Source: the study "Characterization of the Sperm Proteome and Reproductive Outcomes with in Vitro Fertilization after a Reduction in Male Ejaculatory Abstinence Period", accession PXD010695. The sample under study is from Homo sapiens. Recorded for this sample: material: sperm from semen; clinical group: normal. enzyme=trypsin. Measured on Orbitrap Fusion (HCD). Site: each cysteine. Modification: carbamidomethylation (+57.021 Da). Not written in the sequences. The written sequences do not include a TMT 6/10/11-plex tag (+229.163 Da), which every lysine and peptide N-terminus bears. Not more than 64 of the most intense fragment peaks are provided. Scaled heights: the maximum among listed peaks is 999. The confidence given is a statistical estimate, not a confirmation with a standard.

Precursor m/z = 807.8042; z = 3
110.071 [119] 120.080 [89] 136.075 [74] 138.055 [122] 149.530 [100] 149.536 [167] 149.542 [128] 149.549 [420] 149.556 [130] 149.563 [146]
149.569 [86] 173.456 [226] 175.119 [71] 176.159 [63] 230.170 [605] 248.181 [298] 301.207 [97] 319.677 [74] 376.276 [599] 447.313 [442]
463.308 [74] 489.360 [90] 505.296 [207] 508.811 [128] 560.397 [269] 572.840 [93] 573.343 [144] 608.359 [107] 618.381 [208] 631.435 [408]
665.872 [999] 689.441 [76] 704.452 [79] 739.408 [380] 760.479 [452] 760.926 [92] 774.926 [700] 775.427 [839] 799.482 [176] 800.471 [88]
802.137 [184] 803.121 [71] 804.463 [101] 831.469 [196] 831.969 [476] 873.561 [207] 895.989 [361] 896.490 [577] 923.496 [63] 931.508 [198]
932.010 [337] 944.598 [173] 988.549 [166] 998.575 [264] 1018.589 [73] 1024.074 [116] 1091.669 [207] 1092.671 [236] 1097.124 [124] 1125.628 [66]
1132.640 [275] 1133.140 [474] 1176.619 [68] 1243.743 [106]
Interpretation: AQTKEQADFALEALAK
P(correct): 50%
Next best: AQTKEQADFAIEALAK (confidence 50%)
Measured neutral mass: 2420.391 Da
Assignments, taking the likeliest candidate:
* 120.08 = imm F
* 230.17 = tag ion
* 301.21 = b1+
* 376.28 = y1+
* 447.31 = y2+
* 508.81 = b5++
* 560.40 = y3+
* 572.84 = b6++
* 608.36 = b7++
* 631.44 = y4+
* 665.87 = b8++
* 739.41 = b9++
* 760.48 = y5+
* 774.93 = b10++
* 775.43 = b10++ M+1
* 831.47 = b11++
* 873.56 = y6+
* 895.99 = b12++
* 896.49 = b12++ M+1
* 931.51 = b13++
* 932.01 = b13++ M+1
* 944.60 = y7+
* 1091.67 = y8+
* 1092.67 = y8+ M+1